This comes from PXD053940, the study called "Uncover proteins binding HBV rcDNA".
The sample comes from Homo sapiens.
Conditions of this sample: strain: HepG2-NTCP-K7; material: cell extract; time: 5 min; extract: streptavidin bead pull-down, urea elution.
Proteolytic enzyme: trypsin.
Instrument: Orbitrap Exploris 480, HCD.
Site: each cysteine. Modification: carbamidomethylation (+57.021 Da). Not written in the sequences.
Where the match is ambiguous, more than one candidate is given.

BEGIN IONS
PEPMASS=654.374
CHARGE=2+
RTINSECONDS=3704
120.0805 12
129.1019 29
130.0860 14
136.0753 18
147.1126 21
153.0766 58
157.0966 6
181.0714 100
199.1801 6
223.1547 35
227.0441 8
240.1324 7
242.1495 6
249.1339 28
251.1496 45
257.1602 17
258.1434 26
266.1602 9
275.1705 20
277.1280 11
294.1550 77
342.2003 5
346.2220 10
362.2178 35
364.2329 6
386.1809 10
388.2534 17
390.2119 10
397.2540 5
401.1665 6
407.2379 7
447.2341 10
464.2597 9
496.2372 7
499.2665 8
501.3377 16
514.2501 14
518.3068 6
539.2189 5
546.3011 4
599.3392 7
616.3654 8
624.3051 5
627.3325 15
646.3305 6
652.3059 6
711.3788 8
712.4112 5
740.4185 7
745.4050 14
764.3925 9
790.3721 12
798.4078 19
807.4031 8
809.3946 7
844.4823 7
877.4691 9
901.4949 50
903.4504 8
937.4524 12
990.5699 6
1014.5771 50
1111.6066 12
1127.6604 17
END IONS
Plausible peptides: {"[Carbamyl]-HLLGVEDLLQK": "very likely, 90%"}
Modified residues: carbamylation on the N-terminus; Elemental formula: C58H98N16O18; Monoisotopic mass: 1306.7245 Da; Bonds covered: 10 of 10; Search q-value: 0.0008; Source protein: Spectrin beta chain, non-erythrocytic 1 (SPTBN1, Q01082); Position in protein: 559-569; Protein's organism: Homo sapiens; Neutral mass: 1306.733 Da; Order taken from the database: none
Fragment ions:
* 129.10 = y1-H2O
* 130.09 = y1-NH3
* 147.11 = y1
* 153.08 = a1
* 157.10 = internal GV
* 181.07 = b1
* 242.15 = internal LQ
* 257.16 = y2-H2O
* 258.14 = y2-NH3
* 266.16 = a2
* 275.17 = y2
* 294.16 = b2
* 342.20 = internal DLL
* 388.25 = y3
* 401.17 = internal GVED
* 407.24 = b3
* 464.26 = b4
* 501.34 = y4
* 599.34 = y5-NH3
* 616.37 = y5
* 745.41 = y6
* 807.40 = b7
* 844.48 = y7
* 901.49 = y8
* 1014.58 = y9
* 1127.66 = y10